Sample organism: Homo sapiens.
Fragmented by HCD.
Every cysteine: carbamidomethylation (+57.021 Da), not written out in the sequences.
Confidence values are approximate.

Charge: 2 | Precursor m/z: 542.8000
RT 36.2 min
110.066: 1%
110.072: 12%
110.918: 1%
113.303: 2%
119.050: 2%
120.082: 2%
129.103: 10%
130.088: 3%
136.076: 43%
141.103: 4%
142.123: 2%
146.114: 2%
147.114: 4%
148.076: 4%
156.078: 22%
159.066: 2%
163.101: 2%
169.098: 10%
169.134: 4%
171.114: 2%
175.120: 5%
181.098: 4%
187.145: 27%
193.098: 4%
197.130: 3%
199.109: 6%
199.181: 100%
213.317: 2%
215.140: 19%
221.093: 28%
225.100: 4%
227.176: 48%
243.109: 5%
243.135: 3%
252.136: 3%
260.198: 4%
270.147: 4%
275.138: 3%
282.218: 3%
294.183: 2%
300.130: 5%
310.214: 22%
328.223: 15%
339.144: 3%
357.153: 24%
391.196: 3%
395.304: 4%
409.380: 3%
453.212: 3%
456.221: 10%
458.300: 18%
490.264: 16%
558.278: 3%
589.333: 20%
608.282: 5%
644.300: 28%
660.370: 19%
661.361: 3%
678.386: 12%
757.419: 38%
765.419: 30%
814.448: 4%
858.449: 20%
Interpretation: ILTISTVGGSH
How sure: good, 90%
PTMs: none | Chemical formula: C47H81N13O16 | Monoisotopic mass: 1083.5924 Da | Matched intensity: 48% | Taxon: Homo sapiens | Observed mass: 1083.585 Da
Peak assignments: 110.072 -> imm H, 156.078 -> y1, 187.145 -> LT-CO internal, 197.130 -> LT-H2O internal, 199.181 -> a2, 215.140 -> LT internal, 225.100 -> y2-H2O, 227.176 -> b2, 243.109 -> y2, 300.130 -> y3, 310.214 -> b3-H2O, 328.223 -> b3, 339.144 -> y4-H2O, 357.153 -> y4, 456.221 -> y5, 644.300 -> y7